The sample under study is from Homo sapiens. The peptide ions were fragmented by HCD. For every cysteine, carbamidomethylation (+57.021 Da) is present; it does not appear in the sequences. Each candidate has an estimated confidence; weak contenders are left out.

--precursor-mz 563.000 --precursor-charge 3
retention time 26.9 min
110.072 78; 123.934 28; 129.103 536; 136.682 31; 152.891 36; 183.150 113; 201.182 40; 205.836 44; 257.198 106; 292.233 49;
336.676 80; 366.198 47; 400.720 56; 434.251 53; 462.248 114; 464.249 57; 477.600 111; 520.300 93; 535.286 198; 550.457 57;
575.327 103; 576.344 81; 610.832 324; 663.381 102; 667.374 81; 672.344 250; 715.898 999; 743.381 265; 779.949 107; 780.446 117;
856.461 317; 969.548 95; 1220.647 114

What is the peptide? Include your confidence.
KKPIGGHILAHASTTR, probability 0.99

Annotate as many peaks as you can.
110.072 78 [imm H]; 123.934 28 [n/a]; 129.103 536 [b(2)++]; 136.682 31 [n/a]; 152.891 36 [n/a]; 183.150 113 [n/a]; 201.182 40 [n/a]; 205.836 44 [n/a]; 257.198 106 [b(2)+]; 292.233 49 [n/a];
336.676 80 [y(6)++]; 366.198 47 [n/a]; 400.720 56 [n/a]; 434.251 53 [n/a]; 462.248 114 [int(PIGGH)]; 464.249 57 [y(4)+]; 477.600 111 [y(14)+++]; 520.300 93 [y(15)+++]; 535.286 198 [y(5)+]; 550.457 57 [n/a];
575.327 103 [n/a]; 576.344 81 [n/a]; 610.832 324 [y(12)++]; 663.381 102 [n/a]; 667.374 81 [y(13)++]; 672.344 250 [y(6)+]; 715.898 999 [y(14)++]; 743.381 265 [y(7)+]; 779.949 107 [y(15)++]; 780.446 117 [y(15)++ isotope];
856.461 317 [y(8)+]; 969.548 95 [y(9)+]; 1220.647 114 [y(12)+]